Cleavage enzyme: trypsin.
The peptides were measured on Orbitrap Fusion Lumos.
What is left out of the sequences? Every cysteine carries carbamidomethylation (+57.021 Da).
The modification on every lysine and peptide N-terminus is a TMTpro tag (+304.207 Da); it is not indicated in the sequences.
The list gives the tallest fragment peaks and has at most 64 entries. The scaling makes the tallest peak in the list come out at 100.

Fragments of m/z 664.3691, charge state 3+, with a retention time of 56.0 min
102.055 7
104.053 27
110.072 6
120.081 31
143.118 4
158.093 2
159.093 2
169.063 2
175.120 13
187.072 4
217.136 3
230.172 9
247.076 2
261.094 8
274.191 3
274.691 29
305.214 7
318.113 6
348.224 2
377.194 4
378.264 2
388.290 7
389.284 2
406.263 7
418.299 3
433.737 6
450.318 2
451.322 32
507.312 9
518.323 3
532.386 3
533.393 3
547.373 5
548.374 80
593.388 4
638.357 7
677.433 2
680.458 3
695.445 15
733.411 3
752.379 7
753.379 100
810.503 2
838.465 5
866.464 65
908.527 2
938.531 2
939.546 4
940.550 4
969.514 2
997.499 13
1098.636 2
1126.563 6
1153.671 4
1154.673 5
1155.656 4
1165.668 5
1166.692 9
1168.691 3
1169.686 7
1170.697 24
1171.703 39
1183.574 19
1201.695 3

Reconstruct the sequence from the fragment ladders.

The precursor appears at m/z 664.3691 with charge 3+; its neutral mass is 1990.085 Da.

The y ladder begins at 19.018 (water plus a proton) and is read from the C-terminus:
y1 451.322: +432.304 = K(+304.21)
y2 548.374: +97.052 = P
y3 695.445: +147.071 = F
Spacing between the final y ion and MH+: 1295.65 = a stretch that the mass alone does not identify

b ladder as read from the N-terminus, with a proton (1.007) as the base:
b1 406.263: +405.256 = T with the terminal +304.21
b2 507.312: +101.049 = T
b3 638.357: +131.045 = M
b4 753.379: +115.022 = D
b5 866.464: +113.085 = L/I
b6 997.499: +131.035 = M
b ion 1183.574: +186.075 = maybe W, or A + D, or E + G; order not shown

From b 1183.574, y 695.445 and the neutral mass: 113.08 = L/I

Result: TTMDLM<186.075>LFPK, incomplete where a mass is shown. L stands for leucine or isoleucine, which have the same mass.

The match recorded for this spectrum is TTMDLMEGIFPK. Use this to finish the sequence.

- EG: calculated 186.064, observed 186.075
The whole peptide comes to 1990.076 Da, against 1990.085 measured.

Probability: 0.99
Fragment annotation:
102.055: Imm-E
104.053: Imm-M
120.081: Imm-F
169.063: int(EG-H2O)
187.072: int(EG)
247.076: int(MD)
261.094: int(ME)
274.691: y2^2+
305.214: tag ion
318.113: int(MEG)
348.224: y3^2+
378.264: a1
406.263: b1
451.322: y1
507.312: b2
548.374: y2
638.357: b3
677.433: y3-H2O
695.445: y3
753.379: b4
838.465: a5
866.464: b5
969.514: a6
997.499: b6
1183.574: b8